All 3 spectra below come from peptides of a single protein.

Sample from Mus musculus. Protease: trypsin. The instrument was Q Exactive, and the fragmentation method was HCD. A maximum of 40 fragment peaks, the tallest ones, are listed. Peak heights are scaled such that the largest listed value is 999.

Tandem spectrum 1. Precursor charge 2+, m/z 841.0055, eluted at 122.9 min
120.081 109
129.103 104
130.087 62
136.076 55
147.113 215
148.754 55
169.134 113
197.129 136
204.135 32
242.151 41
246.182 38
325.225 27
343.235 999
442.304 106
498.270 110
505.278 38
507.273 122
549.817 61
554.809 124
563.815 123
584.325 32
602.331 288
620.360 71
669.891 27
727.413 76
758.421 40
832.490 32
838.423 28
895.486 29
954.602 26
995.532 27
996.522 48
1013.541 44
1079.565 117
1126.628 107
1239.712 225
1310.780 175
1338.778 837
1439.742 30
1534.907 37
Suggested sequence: LLTRQDAQSLLVPVK, 0.99
Annotated peaks: {"343.24": "y(3)", "1338.78": "b(12)", "1239.71": "b(11)", "147.11": "y(1)", "1310.78": "a(12)", "197.13": "int. VP", "554.81": "b(10)-H2O^2", "563.82": "b(10)^2", "507.27": "b(9)^2", "169.13": "int. VP-CO", "498.27": "b(9)-H2O^2", "1126.63": "b(10)", "442.30": "y(4)", "129.10": "y(1)-H2O", "727.41": "b(6)", "620.36": "b(11)^2", "130.09": "y(1)-NH3", "996.52": "b(9)-NH3", "1013.54": "b(9)", "246.18": "y(2)", "1534.91": "b(14)", "832.49": "prec-NH3^2", "995.53": "b(9)-H2O", "669.89": "b(12)^2", "325.23": "y(3)-H2O", "954.60": "y(9)"}
Another precursor seems to contribute: LQASWVTHGVPPGFGK/2 at m/z 840.95, with y(2) 204.14, b(2) 242.15, y(5) 505.28, y(6) 602.33, y(8) 758.42, y(9) 895.49, b(10) 1079.57, y(14) 1439.74

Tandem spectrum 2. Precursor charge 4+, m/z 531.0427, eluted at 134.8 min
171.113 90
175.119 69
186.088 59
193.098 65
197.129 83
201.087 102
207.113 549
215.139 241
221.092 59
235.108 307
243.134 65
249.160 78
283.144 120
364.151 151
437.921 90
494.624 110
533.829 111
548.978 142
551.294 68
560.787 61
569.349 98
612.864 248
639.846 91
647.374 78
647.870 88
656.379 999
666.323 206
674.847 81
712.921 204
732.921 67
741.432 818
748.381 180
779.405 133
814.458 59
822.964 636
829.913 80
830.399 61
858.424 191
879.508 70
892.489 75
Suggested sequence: YAEIYGISSAHTLLRGTLR, 0.99
Annotated peaks: {"656.38": "y(12)^2", "741.43": "y(14)^2", "822.96": "y(15)^2", "207.11": "a(2)", "235.11": "b(2)", "612.86": "y(11)^2", "215.14": "int. TL", "712.92": "y(13)^2", "364.15": "b(3)", "548.98": "y(15)^3", "533.83": "y(9)^2", "494.62": "y(14)^3", "201.09": "int. AE", "569.35": "y(10)^2", "437.92": "y(12)^3", "171.11": "int. GI", "647.87": "y(12)-NH3^2", "197.13": "int. TL-H2O", "647.37": "y(12)-H2O^2", "879.51": "y(16)^2", "175.12": "y(1)", "732.92": "y(14)-NH3^2", "193.10": "int. YG-CO", "243.13": "int. EI", "814.46": "y(15)-NH3^2", "221.09": "int. YG"}

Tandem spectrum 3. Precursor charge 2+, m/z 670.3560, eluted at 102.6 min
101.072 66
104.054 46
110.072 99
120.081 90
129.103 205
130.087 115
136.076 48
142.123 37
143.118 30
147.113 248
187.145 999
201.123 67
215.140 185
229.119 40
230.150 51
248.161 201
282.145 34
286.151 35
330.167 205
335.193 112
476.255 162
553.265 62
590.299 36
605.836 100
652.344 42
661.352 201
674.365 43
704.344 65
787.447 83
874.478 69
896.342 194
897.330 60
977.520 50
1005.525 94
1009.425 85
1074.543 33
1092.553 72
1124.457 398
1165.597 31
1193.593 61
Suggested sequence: ERIQFLSMSTK, 0.99
Annotated peaks: {"147.11": "y(1)", "129.10": "y(1)-H2O", "248.16": "y(2)", "661.35": "prec-H2O^2", "130.09": "y(1)-NH3", "335.19": "y(3)", "605.84": "y(10)^2", "1005.53": "b(8)", "120.08": "imm. F", "787.45": "b(6)", "1092.55": "b(9)", "874.48": "b(7)", "101.07": "imm. Q", "553.27": "y(5)", "1193.59": "b(10)", "230.15": "y(2)-H2O", "977.52": "a(8)", "104.05": "imm. M", "674.37": "b(5)", "286.15": "b(2)", "1074.54": "b(9)-H2O"}

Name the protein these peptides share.
Alpha-aminoadipic semialdehyde synthase, mitochondrial (Aass, Q99K67).

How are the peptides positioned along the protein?
LLTRQDAQSLLVPVK (319-333), ERIQFLSMSTK (470-480), YAEIYGISSAHTLLRGTLR (708-726).

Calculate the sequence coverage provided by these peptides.
The peptides cover 45 of the 926 residues, i.e. 5%.